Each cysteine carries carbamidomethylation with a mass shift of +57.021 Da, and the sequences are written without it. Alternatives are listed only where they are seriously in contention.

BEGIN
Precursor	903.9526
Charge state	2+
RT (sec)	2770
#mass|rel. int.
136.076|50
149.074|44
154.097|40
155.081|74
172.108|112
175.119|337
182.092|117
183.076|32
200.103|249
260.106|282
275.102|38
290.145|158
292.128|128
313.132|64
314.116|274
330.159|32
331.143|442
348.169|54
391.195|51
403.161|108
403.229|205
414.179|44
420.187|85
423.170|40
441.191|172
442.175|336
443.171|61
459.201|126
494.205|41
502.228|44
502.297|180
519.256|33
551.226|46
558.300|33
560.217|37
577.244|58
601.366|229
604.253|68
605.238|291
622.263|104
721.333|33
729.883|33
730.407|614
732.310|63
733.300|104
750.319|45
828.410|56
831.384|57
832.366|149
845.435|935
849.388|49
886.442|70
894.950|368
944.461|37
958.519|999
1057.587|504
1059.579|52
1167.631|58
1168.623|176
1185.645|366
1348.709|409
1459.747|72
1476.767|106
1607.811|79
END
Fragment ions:
y1 +R	175.119
y2 +D	290.145
y3 +I	403.229
y4 +V	502.297
y5 +V	601.366
y6 +E	730.407
y7 +N[Deamidated]	845.435
y8 +L	958.519
y9 +V	1057.587
y10 +Q	1185.645
y11 +Y	1348.709
y12 +Q	1476.767
y13 +M	1607.811
b2 +QA	200.103
b3 +M	331.143
b4 +Q	459.201
b5 +Y	622.263
b6 +Q	750.319
b7 +V	849.388
y7-NH3	828.410
y10-H2O	1167.631
y10-NH3	1168.623
y12-NH3	1459.747
y12-H2O(2+)	729.883
b2-H2O	182.092
b2-NH3	183.076
b3-H2O	313.132
b3-NH3	314.116
b4-H2O	441.191
b4-NH3	442.175
b5-H2O	604.253
b5-NH3	605.238
b6-H2O	732.310
b6-NH3	733.300
b7-H2O	831.384
b7-NH3	832.366
b8-H2O	944.461
a2	172.108
parent-H2O(2+)	894.950
int. MQ	260.106
int. QY	292.128
int. YQV	391.195
int. QYQ	420.187
int. MQY	423.170
int. AMQY	494.205
int. QYQV	519.256
int. MQYQ	551.226
Imm-Y	136.076
Assignment: QAMQYQVLN[Deamidated]EVVIDR
Conf.: very high, 99%
Mods: deamidation on N9
Theoretical neutral mass: 1805.8982 Da
Matched intensity: 92%
Bonds covered: 13 of 14
Measured neutral mass: 1805.891 Da

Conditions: The sample was obtained from Homo sapiens. Digested with trypsin. The fragmentation method was HCD.